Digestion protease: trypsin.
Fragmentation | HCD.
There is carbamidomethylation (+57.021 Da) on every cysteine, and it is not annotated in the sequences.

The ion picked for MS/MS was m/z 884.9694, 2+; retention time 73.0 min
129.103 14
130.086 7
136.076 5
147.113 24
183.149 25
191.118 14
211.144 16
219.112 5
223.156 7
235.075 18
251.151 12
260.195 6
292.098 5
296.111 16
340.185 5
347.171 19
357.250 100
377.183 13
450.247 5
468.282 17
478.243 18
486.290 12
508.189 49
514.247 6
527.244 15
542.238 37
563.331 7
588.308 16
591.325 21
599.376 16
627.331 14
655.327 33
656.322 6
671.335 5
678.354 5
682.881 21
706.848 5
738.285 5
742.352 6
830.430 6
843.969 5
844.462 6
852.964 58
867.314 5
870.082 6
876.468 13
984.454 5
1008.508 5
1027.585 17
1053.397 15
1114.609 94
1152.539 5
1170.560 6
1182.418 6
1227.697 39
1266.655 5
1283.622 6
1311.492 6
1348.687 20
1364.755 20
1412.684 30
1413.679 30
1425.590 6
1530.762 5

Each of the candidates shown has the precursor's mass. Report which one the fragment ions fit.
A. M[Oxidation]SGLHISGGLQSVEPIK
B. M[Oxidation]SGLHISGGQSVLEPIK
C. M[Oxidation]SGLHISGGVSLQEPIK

Answer: B (M[Oxidation]SGLHISGGQSVLEPIK).

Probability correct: 99%
Peak assignments:
- y1-H2O, 129.10
- y1-NH3, 130.09
- y1, 147.11
- internal-PI-CO, 183.15
- internal-PI, 211.14
- internal-LH-CO, 223.16
- b2, 235.08
- internal-LH, 251.15
- y2, 260.20
- b3, 292.10
- internal-LEP, 340.19
- y3, 357.25
- y4-H2O, 468.28
- b5-CH4SO, 478.24
- y4, 486.29
- a5, 514.25
- b11-H2O^2+, 527.24
- b5, 542.24
- b6-CH4SO, 591.33
- y5, 599.38
- a6, 627.33
- b6, 655.33
- b7-CH4SO, 678.35
- y13^2+, 682.88
- b14^2+, 706.85
- b7, 742.35
- precursor-CH4SO^2+, 852.96
- b10, 984.45
- y10, 1027.59
- y11, 1114.61
- b12-H2O, 1152.54
- b12, 1170.56
- y12, 1227.70
- b13, 1283.62
- b14-CH4SO, 1348.69
- y13, 1364.76
- b14, 1412.68
- b14 iso1, 1413.68